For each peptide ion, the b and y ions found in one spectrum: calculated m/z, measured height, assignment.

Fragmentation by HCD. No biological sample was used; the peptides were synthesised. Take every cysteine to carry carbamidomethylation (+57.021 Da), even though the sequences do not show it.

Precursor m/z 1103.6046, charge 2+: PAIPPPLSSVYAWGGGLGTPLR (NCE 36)
169.10 = 34 b2;
175.12 = 15 y1;
282.18 = 8 b3;
288.20 = 20 y2;
379.23 = 9 b4;
385.26 = 9 y3;
770.45 = 3 y8;
827.47 = 30 y9;
865.96 = 5 y17^2;
914.49 = 100 y18^2;
963.02 = 28 y19^2;
1013.55 = 32 y10;
1084.59 = 22 y11;
1247.65 = 30 y12;
1346.72 = 10 y13;
1379.74 = 4 b13;
1433.75 = 17 y14;
1520.79 = 20 y15;
1633.87 = 4 y16;
1730.92 = 30 y17;
1827.98 = 19 y18;
1925.03 = 10 y19

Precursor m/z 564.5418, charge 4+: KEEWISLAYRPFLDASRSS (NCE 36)
106.05 = 10 y1;
193.08 = 3 y2;
258.14 = 8 b2;
287.14 = 3 b4^2;
349.18 = 2 y3;
387.19 = 12 b3;
436.22 = 11 y4;
507.25 = 26 y5;
568.30 = 4 y10^2;
573.27 = 28 b4;
622.28 = 18 y6;
638.84 = 1 b10^2;
649.83 = 41 y11^2;
685.35 = 100 y12^2;
686.35 = 41 b5;
687.36 = 6 b11^2;
688.36 = 1 b17^3;
735.36 = 2 y7;
741.89 = 31 y13^2;
760.90 = 5 b12^2;
773.38 = 10 b6;
785.40 = 48 y14^2;
874.95 = 1 b14^2;
886.47 = 3 b7;
979.48 = 7 y9

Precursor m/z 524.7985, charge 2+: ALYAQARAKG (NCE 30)
185.13 = 36 b2;
204.13 = 3 y2;
275.17 = 2 y3;
315.69 = 4 y6^2;
348.19 = 24 b3;
351.21 = 9 y7^2;
419.23 = 6 b4;
431.27 = 7 y4;
432.74 = 100 y8^2;
487.28 = 3 b9^2;
489.28 = 20 y9^2;
502.31 = 19 y5;
630.37 = 40 y6;
701.41 = 66 y7;
774.43 = 5 b7;
845.46 = 4 b8;
864.47 = 74 y8

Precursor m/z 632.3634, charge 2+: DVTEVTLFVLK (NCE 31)
147.11 = 12 y1;
215.10 = 62 b2;
260.20 = 23 y2;
316.15 = 23 b3;
359.27 = 16 y3;
445.19 = 12 b4;
506.33 = 29 y4;
525.32 = 2 y9^2;
619.42 = 20 y5;
720.47 = 80 y6;
819.53 = 100 y7;
948.58 = 43 y8;
1049.62 = 82 y9

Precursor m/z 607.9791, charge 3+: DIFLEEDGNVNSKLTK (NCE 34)
147.11 = 93 y1;
229.12 = 100 b2;
248.16 = 36 y2;
361.24 = 14 y3;
376.19 = 25 b3;
480.78 = 11 y9^2;
489.34 = 7 y4;
538.29 = 14 y10^2;
602.81 = 21 y11^2;
667.33 = 46 y12^2;
690.41 = 29 y6;
723.88 = 29 y13^2;
789.48 = 11 y7;
797.41 = 29 y14^2;
903.53 = 7 y8;
960.55 = 14 y9;
1075.57 = 14 y10;
1204.62 = 7 y11;
1333.66 = 7 y12

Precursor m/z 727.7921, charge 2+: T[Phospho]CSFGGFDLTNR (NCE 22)
175.12 = 10 y1;
289.16 = 11 y2;
342.05 = 37 b2;
390.21 = 25 y3;
429.08 = 12 b3;
503.29 = 17 y4;
618.32 = 47 y5;
765.39 = 21 y6;
822.41 = 35 y7;
879.43 = 100 y8;
1026.50 = 70 y9;
1113.53 = 51 y10

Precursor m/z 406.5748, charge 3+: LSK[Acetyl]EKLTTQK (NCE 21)
147.11 = 1 y1;
201.12 = 3 b2;
295.68 = 1 y5^2;
371.23 = 2 b3;
376.22 = 2 y3;
424.25 = 2 y7^2;
477.27 = 5 y4;
500.27 = 2 b4;
509.30 = 24 y8^2;
552.82 = 100 y9^2;
590.35 = 2 y5;
628.37 = 2 b5;
847.49 = 1 y7

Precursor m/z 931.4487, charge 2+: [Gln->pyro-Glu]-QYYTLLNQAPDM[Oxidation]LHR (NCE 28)
175.12 = 18 y1;
312.18 = 14 y2;
425.26 = 5 y3;
438.17 = 19 b3;
539.21 = 73 b4;
549.26 = 6 y9^2;
572.30 = 14 y4;
605.80 = 10 y10^2;
652.30 = 52 b5;
662.35 = 10 y11^2;
687.32 = 3 y5;
712.87 = 12 y12^2;
765.38 = 21 b6;
784.38 = 100 y6;
794.40 = 4 y13^2;
855.41 = 59 y7;
879.42 = 3 b7;
983.47 = 28 y8;
1007.48 = 20 b8;
1078.52 = 18 b9;
1097.52 = 79 y9;
1210.60 = 37 y10;
1323.68 = 7 y11;
1424.73 = 2 y12

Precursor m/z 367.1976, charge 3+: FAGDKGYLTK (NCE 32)
147.11 = 100 y1;
219.11 = 16 b2;
248.16 = 80 y2;
276.13 = 6 b3;
355.22 = 18 y6^2;
361.24 = 25 y3;
412.73 = 9 y7^2;
441.24 = 23 y8^2;
476.76 = 21 y9^2;
524.31 = 10 y4;
581.33 = 66 y5;
709.42 = 14 y6;
824.45 = 8 y7;
881.47 = 9 y8

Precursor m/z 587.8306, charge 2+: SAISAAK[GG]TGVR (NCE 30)
159.08 = 14 b2;
175.12 = 8 y1;
272.16 = 13 b3;
331.21 = 7 y3;
359.19 = 8 b4;
373.22 = 5 y6^2;
408.74 = 5 y7^2;
430.23 = 5 b5;
432.26 = 16 y4;
452.25 = 17 y8^2;
508.80 = 17 y9^2;
674.39 = 19 y5;
745.43 = 41 y6;
816.47 = 41 y7;
903.50 = 100 y8;
1016.58 = 12 y9